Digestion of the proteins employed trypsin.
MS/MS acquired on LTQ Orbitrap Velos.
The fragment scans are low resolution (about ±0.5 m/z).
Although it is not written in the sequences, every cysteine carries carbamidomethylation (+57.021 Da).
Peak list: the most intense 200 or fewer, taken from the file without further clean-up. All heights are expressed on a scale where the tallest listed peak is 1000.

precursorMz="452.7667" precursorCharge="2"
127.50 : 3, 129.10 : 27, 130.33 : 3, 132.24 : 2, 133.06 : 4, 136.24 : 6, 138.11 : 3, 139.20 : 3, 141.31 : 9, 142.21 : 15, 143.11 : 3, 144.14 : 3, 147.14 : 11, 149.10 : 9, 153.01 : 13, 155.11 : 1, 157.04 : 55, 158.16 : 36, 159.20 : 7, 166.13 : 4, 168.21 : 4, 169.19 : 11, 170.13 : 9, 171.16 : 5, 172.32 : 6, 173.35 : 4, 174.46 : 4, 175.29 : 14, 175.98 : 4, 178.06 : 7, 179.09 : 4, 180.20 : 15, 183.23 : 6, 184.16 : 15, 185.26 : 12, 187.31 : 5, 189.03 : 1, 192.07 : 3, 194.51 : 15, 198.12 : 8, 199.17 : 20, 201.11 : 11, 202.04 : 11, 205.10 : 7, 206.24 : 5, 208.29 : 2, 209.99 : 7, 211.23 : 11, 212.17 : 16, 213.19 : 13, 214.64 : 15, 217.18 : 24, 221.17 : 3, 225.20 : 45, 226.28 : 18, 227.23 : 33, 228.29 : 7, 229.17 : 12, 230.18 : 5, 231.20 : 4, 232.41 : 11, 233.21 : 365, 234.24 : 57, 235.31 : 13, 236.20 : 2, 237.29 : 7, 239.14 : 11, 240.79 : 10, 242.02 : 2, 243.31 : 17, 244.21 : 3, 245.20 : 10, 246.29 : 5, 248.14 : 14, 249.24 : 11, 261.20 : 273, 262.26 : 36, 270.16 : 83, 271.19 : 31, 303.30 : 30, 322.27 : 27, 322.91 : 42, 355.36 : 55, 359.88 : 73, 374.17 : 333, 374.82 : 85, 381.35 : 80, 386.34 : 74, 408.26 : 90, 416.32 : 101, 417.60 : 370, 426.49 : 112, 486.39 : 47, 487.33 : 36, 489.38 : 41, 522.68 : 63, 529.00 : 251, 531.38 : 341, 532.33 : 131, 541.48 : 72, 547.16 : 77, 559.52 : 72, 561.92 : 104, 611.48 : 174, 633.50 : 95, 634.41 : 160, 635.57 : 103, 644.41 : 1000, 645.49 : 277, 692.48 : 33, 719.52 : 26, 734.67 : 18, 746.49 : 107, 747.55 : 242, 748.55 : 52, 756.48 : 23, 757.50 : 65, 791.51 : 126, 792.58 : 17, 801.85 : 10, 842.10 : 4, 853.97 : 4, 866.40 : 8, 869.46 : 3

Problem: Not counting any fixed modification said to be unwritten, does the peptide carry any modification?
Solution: None.

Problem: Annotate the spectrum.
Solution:
y(2) +QR	303.30
y(3) +L	416.32
y(4) +D	531.38
y(5) +L	644.41
y(5)(2+)	322.91
y(6) +F	791.51
b(2) +IF	261.20
b(3) +L	374.17
b(4) +D	489.38
a(2)	233.21
y(4) 13C	532.33
y(5) 13C	645.49
y(6) 13C	792.58

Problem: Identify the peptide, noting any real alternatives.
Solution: IFLDLQR
Confidence: 99%

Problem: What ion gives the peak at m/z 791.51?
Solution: m/z 791.51 is labelled y(6), which refers to the last 6 residues (FLDLQR), charge 1+.

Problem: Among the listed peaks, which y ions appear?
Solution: y2, y3, y4, y5 and y6.